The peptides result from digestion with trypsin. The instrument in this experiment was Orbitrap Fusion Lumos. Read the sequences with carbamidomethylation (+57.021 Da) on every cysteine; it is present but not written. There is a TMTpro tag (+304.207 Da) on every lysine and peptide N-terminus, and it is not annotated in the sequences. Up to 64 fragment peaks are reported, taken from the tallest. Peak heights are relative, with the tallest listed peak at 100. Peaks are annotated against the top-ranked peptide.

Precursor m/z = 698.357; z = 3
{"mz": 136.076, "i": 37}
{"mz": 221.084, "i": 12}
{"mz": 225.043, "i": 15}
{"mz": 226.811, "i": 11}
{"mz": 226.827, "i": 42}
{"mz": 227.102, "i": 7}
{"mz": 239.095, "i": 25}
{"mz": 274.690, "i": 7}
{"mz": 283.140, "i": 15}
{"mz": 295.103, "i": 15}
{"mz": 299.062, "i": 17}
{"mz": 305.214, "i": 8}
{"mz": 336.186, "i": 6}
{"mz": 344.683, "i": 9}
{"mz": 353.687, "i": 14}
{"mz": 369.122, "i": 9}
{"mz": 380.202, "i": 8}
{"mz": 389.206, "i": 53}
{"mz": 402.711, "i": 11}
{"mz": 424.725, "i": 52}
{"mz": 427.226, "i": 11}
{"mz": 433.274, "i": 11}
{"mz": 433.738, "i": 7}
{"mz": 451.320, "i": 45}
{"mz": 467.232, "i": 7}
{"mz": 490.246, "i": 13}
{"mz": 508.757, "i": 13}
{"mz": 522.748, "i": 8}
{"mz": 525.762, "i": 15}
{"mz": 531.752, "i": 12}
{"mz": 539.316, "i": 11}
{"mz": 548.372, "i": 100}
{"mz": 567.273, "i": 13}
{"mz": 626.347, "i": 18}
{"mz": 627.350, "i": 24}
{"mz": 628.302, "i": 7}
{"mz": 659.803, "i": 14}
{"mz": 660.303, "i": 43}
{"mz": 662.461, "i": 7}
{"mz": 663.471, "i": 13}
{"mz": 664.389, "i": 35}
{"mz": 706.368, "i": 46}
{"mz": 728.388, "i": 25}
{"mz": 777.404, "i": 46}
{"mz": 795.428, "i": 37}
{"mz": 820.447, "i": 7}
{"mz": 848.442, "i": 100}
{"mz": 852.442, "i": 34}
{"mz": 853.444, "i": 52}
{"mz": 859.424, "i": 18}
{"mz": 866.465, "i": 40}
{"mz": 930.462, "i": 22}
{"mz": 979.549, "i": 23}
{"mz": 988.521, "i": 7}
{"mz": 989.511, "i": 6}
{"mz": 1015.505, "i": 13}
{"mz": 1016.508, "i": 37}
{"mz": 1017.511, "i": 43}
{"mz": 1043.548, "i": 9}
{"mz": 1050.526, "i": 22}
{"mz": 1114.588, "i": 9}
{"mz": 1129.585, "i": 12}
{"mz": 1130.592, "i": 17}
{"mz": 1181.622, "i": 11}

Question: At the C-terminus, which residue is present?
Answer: Arginine, written R.

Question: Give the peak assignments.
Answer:
336.186	y5(2+)
728.388	y6
859.424	y7
930.462	y8
1043.548	y9
1114.588	y10
433.274	b1
706.368	b4
777.404	b5
848.442	b6
1050.526	b8
664.389	y6-CH4SO
795.428	y7-CH4SO
866.465	y8-CH4SO
979.549	y9-CH4SO
1181.622	y11-CH4SO
820.447	a6
305.214	intact tag

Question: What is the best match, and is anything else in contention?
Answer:
#1 QGTDAAMALAMGHVM[Oxidation]LR | 0.99

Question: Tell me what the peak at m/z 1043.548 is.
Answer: m/z 1043.548 is identified as y9, representing the last 9 residues (LAMGHVMLR), charge 1+.